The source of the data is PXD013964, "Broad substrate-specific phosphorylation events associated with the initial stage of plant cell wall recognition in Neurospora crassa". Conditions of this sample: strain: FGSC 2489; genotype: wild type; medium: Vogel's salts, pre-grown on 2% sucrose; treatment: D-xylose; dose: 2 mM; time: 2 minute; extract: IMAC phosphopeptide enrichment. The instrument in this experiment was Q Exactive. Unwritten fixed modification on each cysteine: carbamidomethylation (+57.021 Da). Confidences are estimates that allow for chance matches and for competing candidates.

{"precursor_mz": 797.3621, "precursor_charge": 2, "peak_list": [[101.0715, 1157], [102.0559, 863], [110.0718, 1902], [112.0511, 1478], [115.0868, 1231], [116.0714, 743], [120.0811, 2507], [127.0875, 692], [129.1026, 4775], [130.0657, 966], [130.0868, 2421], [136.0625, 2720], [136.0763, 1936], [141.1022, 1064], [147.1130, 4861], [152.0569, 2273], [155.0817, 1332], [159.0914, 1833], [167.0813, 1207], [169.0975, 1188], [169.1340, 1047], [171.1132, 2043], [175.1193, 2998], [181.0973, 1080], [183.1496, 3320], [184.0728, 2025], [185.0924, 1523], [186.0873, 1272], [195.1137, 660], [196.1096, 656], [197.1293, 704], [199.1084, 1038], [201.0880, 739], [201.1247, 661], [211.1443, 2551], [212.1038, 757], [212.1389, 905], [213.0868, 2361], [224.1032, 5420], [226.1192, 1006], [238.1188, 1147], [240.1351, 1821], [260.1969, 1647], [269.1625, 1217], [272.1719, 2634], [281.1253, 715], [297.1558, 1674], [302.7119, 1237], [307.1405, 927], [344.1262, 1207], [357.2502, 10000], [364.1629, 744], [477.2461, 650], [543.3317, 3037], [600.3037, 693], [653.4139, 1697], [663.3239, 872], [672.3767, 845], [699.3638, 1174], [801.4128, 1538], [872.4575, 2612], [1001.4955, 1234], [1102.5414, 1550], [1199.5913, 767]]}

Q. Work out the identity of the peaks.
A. y1 at 147.1130, y2 at 260.1969, y3 at 357.2502, y4 at 543.3317, y5 at 672.3767, y6 at 801.4128, y7 at 872.4575, y8 at 1001.4955, y9 at 1102.5414, y10 at 1199.5913, y10 2+ at 600.3037, b2 at 171.1132, y1-H2O at 129.1026, y1-NH3 at 130.0868, y12-H3PO4 2+ at 663.3239, b3-H3PO4 at 240.1351, b4-H3PO4 at 297.1558, imm. E at 102.0559, imm. W at 159.0914

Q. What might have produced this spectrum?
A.
#1 LGS(ph)GPTEAEEWPLK, 0.99

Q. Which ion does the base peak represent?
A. m/z 357.2502 is labelled y3, which refers to the last 3 residues (PLK), charge 1+.

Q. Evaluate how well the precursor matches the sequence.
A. Theoretical m/z 797.3635; mass error -1.7 ppm.